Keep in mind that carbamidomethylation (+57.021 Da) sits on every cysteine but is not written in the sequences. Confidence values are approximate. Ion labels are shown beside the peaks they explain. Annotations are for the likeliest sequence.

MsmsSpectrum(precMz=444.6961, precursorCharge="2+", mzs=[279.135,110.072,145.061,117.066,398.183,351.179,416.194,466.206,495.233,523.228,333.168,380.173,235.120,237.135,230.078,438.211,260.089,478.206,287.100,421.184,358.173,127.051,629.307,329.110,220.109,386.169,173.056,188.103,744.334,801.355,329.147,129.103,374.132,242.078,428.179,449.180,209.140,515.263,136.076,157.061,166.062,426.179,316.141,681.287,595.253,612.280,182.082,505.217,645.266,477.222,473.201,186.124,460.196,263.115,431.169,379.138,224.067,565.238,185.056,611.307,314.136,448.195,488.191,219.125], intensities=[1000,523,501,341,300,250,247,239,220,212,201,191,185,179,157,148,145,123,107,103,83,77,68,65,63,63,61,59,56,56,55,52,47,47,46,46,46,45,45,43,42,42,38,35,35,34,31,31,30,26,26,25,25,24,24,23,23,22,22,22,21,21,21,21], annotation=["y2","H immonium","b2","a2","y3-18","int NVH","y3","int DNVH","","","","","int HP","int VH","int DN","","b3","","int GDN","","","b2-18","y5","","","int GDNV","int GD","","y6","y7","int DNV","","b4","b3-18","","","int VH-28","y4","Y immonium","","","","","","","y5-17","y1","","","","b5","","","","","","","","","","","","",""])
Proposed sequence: SGDNVHPY (99%)
Mods: none | Error: +0.3 ppm | Share of listed intensity explained: 69% | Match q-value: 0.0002 | Organism: Caenorhabditis elegans | Measured neutral mass: 887.378 Da | Termini: one end was not made by the enzyme

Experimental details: The material is from Caenorhabditis elegans. The proteins were cleaved with chymotrypsin.